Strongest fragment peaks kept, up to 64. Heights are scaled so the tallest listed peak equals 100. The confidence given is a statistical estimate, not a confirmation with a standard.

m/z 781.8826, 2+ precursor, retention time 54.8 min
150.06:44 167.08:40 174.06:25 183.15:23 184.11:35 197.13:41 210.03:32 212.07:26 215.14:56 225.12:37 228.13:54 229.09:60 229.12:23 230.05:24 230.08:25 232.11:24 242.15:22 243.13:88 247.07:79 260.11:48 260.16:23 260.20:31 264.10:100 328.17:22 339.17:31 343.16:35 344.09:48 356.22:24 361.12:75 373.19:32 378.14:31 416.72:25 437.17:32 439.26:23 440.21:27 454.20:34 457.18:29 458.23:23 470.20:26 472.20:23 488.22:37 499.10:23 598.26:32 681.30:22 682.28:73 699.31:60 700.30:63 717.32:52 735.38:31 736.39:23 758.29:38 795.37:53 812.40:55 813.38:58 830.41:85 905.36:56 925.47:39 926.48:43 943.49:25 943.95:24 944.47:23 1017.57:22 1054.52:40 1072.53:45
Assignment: QMLDQTLLELNNM
How sure: high, 99%
Elemental formula: C65H111N17O23S2; Calculated monoisotopic mass: 1561.7480 Da; Precursor error: +1.7 ppm; Matched intensity: 59%; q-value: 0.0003; Precursor neutral mass: 1561.751 Da
Assigned peaks: [(150.06, "y1 +M"), (264.10, "y2 +N"), (378.14, "y3 +N"), (260.11, "b2 +QM"), (373.19, "b3 +L"), (488.22, "b4 +D"), (717.32, "b6 +QT"), (830.41, "b7 +L"), (943.49, "b8 +L"), (1072.53, "b9 +E"), (247.07, "y2-17"), (361.12, "y3-17"), (470.20, "b4-18"), (598.26, "b5-18"), (699.31, "b6-18"), (700.30, "b6-17"), (812.40, "b7-18"), (813.38, "b7-17"), (925.47, "b8-18"), (926.48, "b8-17"), (1054.52, "b9-18"), (232.11, "a2"), (197.13, "internal-TL-18"), (215.14, "internal-TL"), (225.12, "internal-LE-18"), (228.13, "internal-LN"), (229.09, "internal-NN"), (229.12, "internal-LD"), (243.13, "internal-LE"), (356.22, "internal-LLE"), (458.23, "internal-LDQT")]

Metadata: Organism of origin: Homo sapiens. The sample was digested using trypsin. MS2 spectra: HCD, acquired on Orbitrap Exploris 240.